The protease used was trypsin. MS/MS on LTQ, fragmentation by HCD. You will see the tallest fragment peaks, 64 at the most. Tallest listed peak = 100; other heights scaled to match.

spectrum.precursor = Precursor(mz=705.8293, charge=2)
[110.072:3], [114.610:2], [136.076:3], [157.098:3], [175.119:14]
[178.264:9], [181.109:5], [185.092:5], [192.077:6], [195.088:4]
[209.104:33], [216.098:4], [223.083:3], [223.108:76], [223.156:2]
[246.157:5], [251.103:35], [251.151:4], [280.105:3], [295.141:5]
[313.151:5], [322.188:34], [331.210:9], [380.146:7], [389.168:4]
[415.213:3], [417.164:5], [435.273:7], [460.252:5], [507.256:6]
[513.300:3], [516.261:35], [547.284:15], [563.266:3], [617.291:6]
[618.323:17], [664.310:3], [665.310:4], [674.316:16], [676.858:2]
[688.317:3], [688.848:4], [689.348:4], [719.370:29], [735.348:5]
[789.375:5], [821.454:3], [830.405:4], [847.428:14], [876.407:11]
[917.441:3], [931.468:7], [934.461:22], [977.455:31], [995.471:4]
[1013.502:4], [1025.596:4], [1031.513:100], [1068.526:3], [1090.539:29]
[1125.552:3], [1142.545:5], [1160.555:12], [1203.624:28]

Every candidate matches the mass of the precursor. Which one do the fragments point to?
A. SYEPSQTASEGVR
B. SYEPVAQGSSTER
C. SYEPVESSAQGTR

SYEPSQTASEGVR, choice A. The counts of b and y ions that match are 13 for A, 7 for B and 7 for C.

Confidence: 0.99
Peak labels:
1031.513: y10
223.108: a2
251.103: b2
516.261: y10++
719.370: y7
934.461: y9
618.323: y6
547.284: y5
175.119: y1
847.428: y8
1160.555: y11
331.210: y3
380.146: b3
507.256: y10-H2O++
313.151: internal PSQ
185.092: internal PS
460.252: y4
295.141: internal PSQ-H2O
1142.545: y11-H2O
1013.502: y10-H2O
830.405: y8-NH3
389.168: internal TASE
216.098: internal SQ
415.213: y8-H2O++
917.441: y9-NH3
157.098: internal GV
136.076: imm. Y
Likely also present: AHLITSTAPETDR [z=2] - b2 209.104, b3 322.188, b4 435.273, y5 617.291, y7 789.375, y8 876.407, y9 977.455, y10 1090.539, y11 1203.624